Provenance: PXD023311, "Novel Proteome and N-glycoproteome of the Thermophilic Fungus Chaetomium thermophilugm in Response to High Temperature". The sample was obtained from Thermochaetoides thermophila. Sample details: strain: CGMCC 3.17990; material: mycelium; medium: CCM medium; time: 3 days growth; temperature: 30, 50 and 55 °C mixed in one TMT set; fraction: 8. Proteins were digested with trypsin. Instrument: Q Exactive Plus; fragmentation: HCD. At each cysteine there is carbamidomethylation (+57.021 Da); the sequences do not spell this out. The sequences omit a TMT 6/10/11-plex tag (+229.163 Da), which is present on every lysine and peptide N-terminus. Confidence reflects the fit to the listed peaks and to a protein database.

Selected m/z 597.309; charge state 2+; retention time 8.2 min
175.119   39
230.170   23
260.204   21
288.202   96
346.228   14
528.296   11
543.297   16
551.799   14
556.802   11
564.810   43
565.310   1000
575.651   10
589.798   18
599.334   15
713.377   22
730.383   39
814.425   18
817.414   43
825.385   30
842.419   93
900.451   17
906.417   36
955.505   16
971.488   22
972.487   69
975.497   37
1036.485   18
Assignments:
mz,ion
175.119,y1 +R
288.202,y2 +I
730.383,y7
817.414,y8 +S
906.417,b7
528.296,b4-CH4SO
599.334,b5-CH4SO
713.377,b6-CH4SO
842.419,b7-CH4SO
955.505,b8-CH4SO
565.310,p-CH4SO^2
230.170,intact tag
Proposed sequence: M(ox)SGAANEIR
Estimated confidence: probable
PTMs: oxidation on M1
Chemical formula: C45[13C]4H85N14[15N]O17S
Calculated mass: 1192.6073 Da
Backbone bonds with an ion: 4 of 8
Protein: 1-acyl-sn-glycerol-3-phosphate acyltransferase (CTHT_0070190, G0SHJ0)
Location: 164-172
Precursor neutral mass: 1192.603 Da
Order not fixed by the main ion series: G3-E7